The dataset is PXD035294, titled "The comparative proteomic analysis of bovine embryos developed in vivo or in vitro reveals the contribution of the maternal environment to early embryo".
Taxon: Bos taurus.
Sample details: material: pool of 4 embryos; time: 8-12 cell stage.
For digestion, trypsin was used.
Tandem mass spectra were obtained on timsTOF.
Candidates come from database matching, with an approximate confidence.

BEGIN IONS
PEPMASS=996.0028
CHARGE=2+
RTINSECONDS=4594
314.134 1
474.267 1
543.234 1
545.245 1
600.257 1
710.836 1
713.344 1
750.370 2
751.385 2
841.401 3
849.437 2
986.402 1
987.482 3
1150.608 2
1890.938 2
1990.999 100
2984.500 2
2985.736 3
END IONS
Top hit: TPSEGAGLQSTLVFEEIGR
Match confidence: strong, 90%
Modified residues: none | Calculated monoisotopic mass: 1990.0007 Da | Mass error: -4.9 ppm | Explained intensity: 91% | Backbone bonds with an ion: 7 of 18 | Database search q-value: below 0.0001 | Measured neutral mass: 1989.991 Da | Order not fixed by the main ion series: T1-A6, S10-L12, F14-E15, E16-R19
Annotation:
parent+	1991.00
b9+	841.40
parent-NH3++	987.48
y14-H2O++	751.39
y10+	1150.61
y6+	750.37
y7+	849.44
b8+	713.34
b7+	600.26
b6+	543.23
y4+	474.27